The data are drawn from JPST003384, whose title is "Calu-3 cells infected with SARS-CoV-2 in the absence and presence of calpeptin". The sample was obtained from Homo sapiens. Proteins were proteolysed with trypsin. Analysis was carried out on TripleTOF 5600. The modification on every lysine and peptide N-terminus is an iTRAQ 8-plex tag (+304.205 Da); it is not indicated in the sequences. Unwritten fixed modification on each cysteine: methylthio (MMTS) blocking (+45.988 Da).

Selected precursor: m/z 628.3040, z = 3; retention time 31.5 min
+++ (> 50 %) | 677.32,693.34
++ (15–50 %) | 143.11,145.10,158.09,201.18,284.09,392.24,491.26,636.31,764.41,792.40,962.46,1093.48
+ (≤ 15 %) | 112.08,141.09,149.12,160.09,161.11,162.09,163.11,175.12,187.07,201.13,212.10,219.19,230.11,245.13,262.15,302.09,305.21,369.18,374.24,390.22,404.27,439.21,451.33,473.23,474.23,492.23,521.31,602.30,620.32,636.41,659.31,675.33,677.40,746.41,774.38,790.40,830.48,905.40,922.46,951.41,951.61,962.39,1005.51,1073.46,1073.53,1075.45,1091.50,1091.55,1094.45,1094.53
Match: SEDGVEGDLGETQSR
Match probability: 99%
Runners-up: none close
Modified residues: only the fixed ones | Chemical formula: C68[13C]7H123N22[15N]O33 | Calculated monoisotopic mass: 1881.8859 Da | Precursor mass error: +2.3 ppm | Matched intensity: 58% | Backbone bonds with an ion: 10 of 14 | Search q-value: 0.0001 | Protein match: Neuroblast differentiation-associated protein AHNAK (AHNAK, Q09666) | Residues: 135-149 | Organism: Homo sapiens | Measured neutral mass: 1881.890 Da | Order not shown by the fragments: E2-D3, G7-D8, G10-E11, T12-Q13
Peak assignments: {"158.09": "y1-NH3", "175.12": "y1", "187.07": "int EG", "262.15": "y2", "305.21": "tag ion", "392.24": "b1", "474.23": "y4-NH3", "491.26": "y4", "602.30": "y5-H2O", "636.31": "b3", "659.31": "y6-H2O", "675.33": "b4-H2O", "677.32": "y6", "693.34": "b4", "764.41": "a5", "774.38": "b5-H2O", "790.40": "y7", "792.40": "b5", "962.46": "y9", "1091.50": "y10", "1093.48": "b8"}